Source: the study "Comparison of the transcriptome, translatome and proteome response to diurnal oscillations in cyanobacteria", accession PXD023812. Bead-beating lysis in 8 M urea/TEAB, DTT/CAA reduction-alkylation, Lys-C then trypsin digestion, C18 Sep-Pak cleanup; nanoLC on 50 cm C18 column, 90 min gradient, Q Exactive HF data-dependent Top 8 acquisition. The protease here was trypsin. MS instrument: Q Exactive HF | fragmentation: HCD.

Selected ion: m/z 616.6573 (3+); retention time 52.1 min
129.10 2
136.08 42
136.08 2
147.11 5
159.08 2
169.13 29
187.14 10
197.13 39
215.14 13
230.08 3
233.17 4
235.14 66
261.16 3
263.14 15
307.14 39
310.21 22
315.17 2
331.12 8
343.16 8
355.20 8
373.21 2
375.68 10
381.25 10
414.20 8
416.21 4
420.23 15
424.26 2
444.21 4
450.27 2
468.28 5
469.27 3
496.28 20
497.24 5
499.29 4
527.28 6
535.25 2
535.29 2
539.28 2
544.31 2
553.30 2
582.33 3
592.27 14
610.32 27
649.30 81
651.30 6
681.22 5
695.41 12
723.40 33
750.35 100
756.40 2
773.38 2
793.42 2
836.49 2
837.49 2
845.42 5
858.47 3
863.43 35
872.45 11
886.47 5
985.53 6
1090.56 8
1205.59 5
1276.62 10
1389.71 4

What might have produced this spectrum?
1) YVPVIADGGIITGGDIC(cam)K [near certain]

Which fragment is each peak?
147.11: y1 | 307.14: y2 | 420.23: y3 | 535.25: y4 | 649.30: y6 | 750.35: y7 | 375.68: y7^2+ | 863.43: y8 | 1090.56: y11 | 1205.59: y12 | 1276.62: y13 | 1389.71: y14 | 793.42: y16^2+ | 263.14: b2 | 872.45: b9 | 985.53: b10 | 129.10: y1-H2O | 845.42: y8-H2O | 235.14: a2 | 159.08: int. TG | 169.13: int. VP-CO | 187.14: int. IT-CO | 197.13: int. VP | 215.14: int. IT | 230.08: int. DGG | 310.21: int. PVI | 331.12: int. TGGD | 343.16: int. DGGI | 381.25: int. PVIA | 496.28: int. PVIAD | 553.30: int. PVIADG | 136.08: imm Y

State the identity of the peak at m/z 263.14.
Ion b2 is the peak at m/z 263.14: the first 2 residues (YV), charge 1+.

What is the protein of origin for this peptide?
IMP dehydrogenase subunit (guaB, P73853), residues 255 to 272.